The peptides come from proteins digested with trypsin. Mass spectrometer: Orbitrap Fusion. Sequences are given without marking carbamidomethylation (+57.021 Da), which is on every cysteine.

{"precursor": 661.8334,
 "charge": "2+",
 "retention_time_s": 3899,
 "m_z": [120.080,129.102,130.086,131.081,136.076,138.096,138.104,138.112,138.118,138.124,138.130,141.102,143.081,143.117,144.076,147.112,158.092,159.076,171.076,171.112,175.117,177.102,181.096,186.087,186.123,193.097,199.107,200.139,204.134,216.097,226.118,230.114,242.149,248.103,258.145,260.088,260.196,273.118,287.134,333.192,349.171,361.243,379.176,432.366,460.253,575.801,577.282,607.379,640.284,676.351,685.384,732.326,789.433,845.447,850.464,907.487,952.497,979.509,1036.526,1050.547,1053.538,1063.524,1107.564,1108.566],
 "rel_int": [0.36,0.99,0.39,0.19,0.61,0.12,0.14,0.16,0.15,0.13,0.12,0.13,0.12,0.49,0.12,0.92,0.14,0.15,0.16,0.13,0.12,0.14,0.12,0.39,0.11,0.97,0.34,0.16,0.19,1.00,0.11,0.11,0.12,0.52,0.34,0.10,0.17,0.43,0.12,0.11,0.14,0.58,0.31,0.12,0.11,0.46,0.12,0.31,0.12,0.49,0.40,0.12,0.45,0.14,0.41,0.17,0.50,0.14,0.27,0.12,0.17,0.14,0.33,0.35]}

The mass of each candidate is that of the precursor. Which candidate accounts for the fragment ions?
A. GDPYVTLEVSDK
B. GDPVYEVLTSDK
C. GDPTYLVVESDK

GDPTYLVVESDK, listed as C. Looking at matched b and y ions, we get 5 for A, 4 for B and 9 for C.

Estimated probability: 90%
What each peak is:
147.11,y1
349.17,y3
577.28,y5
676.35,y6
789.43,y7
952.50,y8
1053.54,y9
575.80,y10^2
845.45,b8
129.10,y1-H2O
130.09,y1-NH3
1036.53,y9-NH3
136.08,immonium Y